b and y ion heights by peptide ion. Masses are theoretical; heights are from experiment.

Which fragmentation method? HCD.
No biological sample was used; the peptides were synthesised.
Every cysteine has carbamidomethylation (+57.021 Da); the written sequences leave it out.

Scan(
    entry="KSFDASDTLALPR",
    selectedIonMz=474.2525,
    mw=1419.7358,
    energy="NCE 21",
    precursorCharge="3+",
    ions=[
    (456.293,100,"y4"),
    (852.373,44,"b8"),
    (385.256,29,"y3"),
    (272.172,18,"y2"),
    (751.326,18,"b7"),
    (569.377,15,"y5"),
    (426.690,10,"b8++"),
    (965.457,8,"b9"),
    (285.192,7,"y5++"),
    (1036.495,5,"b10"),
    (549.267,5,"b5"),
    (636.299,4,"b6"),
    (670.425,4,"y6"),
    (483.232,3,"b9++"),
    (478.230,1,"b4"),
    (518.751,1,"b10++"),
    (228.650,1,"y4++"),
    (335.716,1,"y6++"),
    (193.132,1,"y3++"),
    (175.119,1,"y1")
]
)

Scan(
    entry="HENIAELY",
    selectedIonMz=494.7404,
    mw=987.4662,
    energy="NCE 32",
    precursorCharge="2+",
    ions=[
    (694.315,100,"b6"),
    (182.081,79,"y1"),
    (565.273,47,"b5"),
    (381.152,31,"b3"),
    (267.109,28,"b2"),
    (295.165,20,"y2"),
    (807.400,13,"b7"),
    (283.140,5,"b5++"),
    (347.661,1,"b6++")
]
)

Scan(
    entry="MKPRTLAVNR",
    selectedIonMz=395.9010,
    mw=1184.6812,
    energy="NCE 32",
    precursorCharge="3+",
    ions=[
    (463.780,100,"y8++"),
    (527.828,16,"y9++"),
    (175.119,11,"y1"),
    (673.399,6,"y6"),
    (459.267,4,"y4"),
    (415.254,2,"y7++"),
    (572.352,2,"y5"),
    (388.230,2,"y3"),
    (289.162,1,"y2"),
    (260.143,1,"b2")
]
)

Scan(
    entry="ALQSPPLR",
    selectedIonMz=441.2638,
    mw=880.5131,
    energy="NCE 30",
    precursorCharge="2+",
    ions=[
    (569.341,100,"y5"),
    (482.309,81,"y4"),
    (697.399,62,"y6"),
    (241.658,34,"y4++"),
    (185.128,30,"b2"),
    (385.256,23,"y3"),
    (175.119,14,"y1"),
    (313.187,10,"b3"),
    (288.203,4,"y2"),
    (400.219,3,"b4"),
    (349.203,2,"y6++"),
    (810.483,1,"y7"),
    (405.745,1,"y7++")
]
)

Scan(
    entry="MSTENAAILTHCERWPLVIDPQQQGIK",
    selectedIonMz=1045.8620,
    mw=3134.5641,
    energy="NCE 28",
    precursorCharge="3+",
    ions=[
    (798.447,100,"y7"),
    (1159.607,21,"y19++"),
    (1052.542,14,"y17++"),
    (1169.562,13,"b11"),
    (1169.570,13,"b20++"),
    (1251.668,13,"y21++"),
    (1103.065,13,"y18++"),
    (1216.149,11,"y20++"),
    (1026.558,10,"y9"),
    (913.474,9,"y8"),
    (1335.763,8,"y12"),
    (445.277,7,"y4"),
    (1408.729,7,"y24++"),
    (317.218,7,"y3"),
    (705.287,7,"b7"),
    (147.113,6,"y1"),
    (219.080,6,"b2"),
    (634.250,5,"b6"),
    (573.336,5,"y5"),
    (1344.208,5,"y23++"),
    (1287.187,4,"y22++"),
    (449.170,4,"b4"),
    (984.012,4,"y16++"),
    (1125.626,4,"y10"),
    (807.872,3,"b14++"),
    (900.911,3,"b15++"),
    (563.213,3,"b5"),
    (1005.980,2,"b17++"),
    (260.197,2,"y2"),
    (949.438,2,"b16++"),
    (320.127,2,"b3")
]
)

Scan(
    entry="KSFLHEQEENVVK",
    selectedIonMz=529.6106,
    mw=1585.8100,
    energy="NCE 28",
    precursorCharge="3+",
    ions=[
    (729.865,100,"y12++"),
    (621.791,31,"b10++"),
    (671.325,25,"b11++"),
    (147.113,22,"y1"),
    (556.273,21,"y9++"),
    (686.349,19,"y11++"),
    (720.859,11,"b12++"),
    (717.378,11,"y6"),
    (974.479,11,"y8"),
    (845.436,11,"y7"),
    (246.181,10,"y2"),
    (612.815,9,"y10++"),
    (371.698,7,"b6++"),
    (307.176,7,"b5++"),
    (564.770,5,"b9++"),
    (435.727,5,"b7++"),
    (459.293,5,"y4"),
    (588.335,5,"y5"),
    (476.287,4,"b4"),
    (500.248,4,"b8++"),
    (1111.538,3,"y9"),
    (742.388,3,"b6"),
    (487.743,3,"y8++"),
    (216.134,2,"b2"),
    (423.222,2,"y7++"),
    (345.250,1,"y3"),
    (1242.575,1,"b10"),
    (1128.532,1,"b9")
]
)

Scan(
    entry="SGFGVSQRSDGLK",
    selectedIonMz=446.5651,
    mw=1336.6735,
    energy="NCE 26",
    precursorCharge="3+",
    ions=[
    (523.783,100,"y10++"),
    (597.317,55,"y11++"),
    (625.828,33,"y12++"),
    (445.738,17,"y8++"),
    (495.272,12,"y9++"),
    (145.061,10,"b2"),
    (317.218,9,"y3"),
    (147.113,7,"y1"),
    (890.469,4,"y8"),
    (292.129,2,"b3"),
    (349.151,2,"b4"),
    (260.197,1,"y2"),
    (402.222,1,"y7++"),
    (519.277,1,"y5"),
    (1046.559,1,"y10"),
    (803.437,1,"y7"),
    (675.378,1,"y6"),
    (448.219,1,"b5"),
    (432.245,1,"y4")
]
)

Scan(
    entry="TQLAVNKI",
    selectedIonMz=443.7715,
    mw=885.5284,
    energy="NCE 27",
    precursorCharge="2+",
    ions=[
    (230.114,100,"b2"),
    (657.429,82,"y6"),
    (132.102,57,"y1"),
    (544.345,49,"y5"),
    (260.197,29,"y2"),
    (374.240,22,"y3"),
    (755.441,19,"b7"),
    (343.198,18,"b3"),
    (473.308,14,"y4")
]
)

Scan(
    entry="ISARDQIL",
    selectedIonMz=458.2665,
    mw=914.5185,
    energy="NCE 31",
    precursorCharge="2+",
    ions=[
    (671.347,100,"b6"),
    (802.442,73,"y7"),
    (715.410,27,"y6"),
    (784.431,25,"b7"),
    (132.102,22,"y1"),
    (543.289,11,"b5"),
    (201.123,9,"b2"),
    (336.177,7,"b6++"),
    (245.186,6,"y2"),
    (428.262,2,"b4")
]
)

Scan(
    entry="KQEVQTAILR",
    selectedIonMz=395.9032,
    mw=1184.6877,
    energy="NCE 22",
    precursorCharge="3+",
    ions=[
    (401.287,100,"y3"),
    (573.372,87,"y5"),
    (288.203,63,"y2"),
    (472.324,57,"y4"),
    (485.272,51,"b4"),
    (613.330,22,"b5"),
    (386.203,22,"b3"),
    (175.119,19,"y1"),
    (307.169,13,"b5++"),
    (714.378,13,"b6"),
    (357.693,9,"b6++"),
    (287.190,5,"y5++"),
    (201.147,5,"y3++"),
    (785.415,4,"b7"),
    (243.140,4,"b4++"),
    (257.161,4,"b2"),
    (236.666,3,"y4++"),
    (701.430,3,"y6")
]
)